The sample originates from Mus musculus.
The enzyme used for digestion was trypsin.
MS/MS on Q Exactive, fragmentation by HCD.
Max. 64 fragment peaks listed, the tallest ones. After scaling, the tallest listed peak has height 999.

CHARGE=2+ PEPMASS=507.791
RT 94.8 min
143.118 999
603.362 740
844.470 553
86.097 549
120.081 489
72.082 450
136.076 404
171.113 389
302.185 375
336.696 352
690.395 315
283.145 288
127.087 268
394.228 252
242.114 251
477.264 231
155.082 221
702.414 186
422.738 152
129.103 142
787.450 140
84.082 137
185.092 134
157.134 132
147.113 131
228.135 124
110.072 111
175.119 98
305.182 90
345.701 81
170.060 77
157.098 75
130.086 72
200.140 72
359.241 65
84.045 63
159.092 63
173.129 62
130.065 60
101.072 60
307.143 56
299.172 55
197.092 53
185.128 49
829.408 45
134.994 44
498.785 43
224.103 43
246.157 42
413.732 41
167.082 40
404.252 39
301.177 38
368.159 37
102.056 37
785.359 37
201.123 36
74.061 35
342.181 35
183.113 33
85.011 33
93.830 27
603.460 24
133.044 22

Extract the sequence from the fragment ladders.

The precursor has m/z 507.791 and charge 2+, which gives a neutral mass of 1013.567 Da.

In the y series, reading runs from the C-terminus and begins at water plus a proton (19.018):
y1 175.119: +156.101 = R
y2 246.157: +71.038 = A
y3 359.241: +113.084 = L/I
y5 603.362: +244.121 = a mass that would fit F + P, or L/I + M
y6 690.395: +87.033 = S
y7 787.450: +97.055 = P
y8 844.470: +57.020 = G
Gap between the last y ion and the whole peptide (MH+): 170.10 = a mass that would fit A + V, or G + L/I

b series, read from the N-terminus, starting from a proton (1.007):
b2 171.113: +170.106 = a mass that would fit A + V, or G + L/I
b3 228.135: +57.022 = G

Result: <gap 170.106>GPS<gap 244.121>LAR, incomplete where a mass is shown. Each L may be isoleucine.

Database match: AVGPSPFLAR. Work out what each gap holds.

170.106 = AV (calculated 170.106)
244.121 = PF (calculated 244.121)
Whole peptide: calculated 1013.566 Da, measured 1013.567.

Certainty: very strong
Marked peaks:
- 175.119: y1
- 246.157: y2
- 359.241: y3
- 603.362: y5
- 302.185: y5²⁺
- 690.395: y6
- 345.701: y6²⁺
- 787.450: y7
- 394.228: y7²⁺
- 844.470: y8
- 422.738: y8²⁺
- 171.113: b2
- 228.135: b3
- 336.696: y6-H2O²⁺
- 413.732: y8-H2O²⁺
- 143.118: a2
- 200.140: a3
- 498.785: precursor-H2O²⁺
- 127.087: GP-CO internal
- 129.103: VG-CO internal
- 155.082: GP internal
- 157.098: VG internal
- 157.134: LA-CO internal
- 167.082: PS-H2O internal
- 185.092: PS internal
- 185.128: LA internal
- 224.103: GPS-H2O internal
- 242.114: GPS internal
- 72.082: immonium V
- 86.097: immonium L/I
- 120.081: immonium F